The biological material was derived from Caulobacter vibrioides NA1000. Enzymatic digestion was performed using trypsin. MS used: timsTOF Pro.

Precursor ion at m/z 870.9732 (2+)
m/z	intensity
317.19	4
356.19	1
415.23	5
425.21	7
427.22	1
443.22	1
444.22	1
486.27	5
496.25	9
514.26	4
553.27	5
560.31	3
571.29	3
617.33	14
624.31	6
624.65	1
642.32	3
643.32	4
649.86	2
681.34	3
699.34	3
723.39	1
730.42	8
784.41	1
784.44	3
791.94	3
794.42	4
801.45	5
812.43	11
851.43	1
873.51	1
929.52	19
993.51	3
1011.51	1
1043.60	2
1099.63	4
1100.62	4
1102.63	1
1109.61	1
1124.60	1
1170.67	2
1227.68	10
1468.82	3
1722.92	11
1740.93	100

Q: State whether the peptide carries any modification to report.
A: No modification to report.

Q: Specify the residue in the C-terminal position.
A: R (arginine).

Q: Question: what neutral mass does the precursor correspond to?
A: M = (m/z − 1.00728) × 2 = 1739.932 Da.

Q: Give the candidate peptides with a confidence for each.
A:
1. GTGGGLAGAGIGAAIGSGVAAR	near certain

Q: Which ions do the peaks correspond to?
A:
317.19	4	y3
356.19	1	unassigned
415.23	5	a6
425.21	7	b6-18
427.22	1	unassigned
443.22	1	b6
444.22	1	unassigned
486.27	5	a7
496.25	9	b7-18
514.26	4	b7
553.27	5	b8-18
560.31	3	y6
571.29	3	b8
617.33	14	y7
624.31	6	b9-18
624.65	1	unassigned
642.32	3	b9
643.32	4	unassigned
649.86	2	y16^2+
681.34	3	b10-18
699.34	3	b10
723.39	1	unassigned
730.42	8	y8
784.41	1	unassigned
784.44	3	y9-17
791.94	3	y20^2+
794.42	4	b11-18
801.45	5	y9
812.43	11	b11
851.43	1	b12-18
873.51	1	unassigned
929.52	19	y11
993.51	3	b14-18
1011.51	1	b14
1043.60	2	unassigned
1099.63	4	y13
1100.62	4	unassigned
1102.63	1	unassigned
1109.61	1	unassigned
1124.60	1	b15
1170.67	2	y14
1227.68	10	y15
1468.82	3	y18
1722.92	11	unassigned
1740.93	100	parent